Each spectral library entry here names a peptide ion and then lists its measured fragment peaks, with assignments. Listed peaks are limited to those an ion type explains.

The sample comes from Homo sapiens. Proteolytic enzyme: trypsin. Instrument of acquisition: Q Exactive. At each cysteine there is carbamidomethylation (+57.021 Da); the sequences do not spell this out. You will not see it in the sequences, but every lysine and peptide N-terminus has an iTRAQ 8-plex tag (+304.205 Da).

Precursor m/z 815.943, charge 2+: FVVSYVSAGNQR
136.076 | 22.8 = Y immonium
175.119 | 46.1 = y1
424.283 | 32.7 = a1
452.278 | 100.0 = b1
523.353 | 15.3 = a2
551.347 | 46.4 = b2
632.311 | 22.8 = y6
650.415 | 14.8 = b3
731.380 | 17.1 = y7
981.475 | 43.9 = y9
1080.544 | 42.6 = y10
1179.615 | 40.4 = y11
Match confidence: 0.99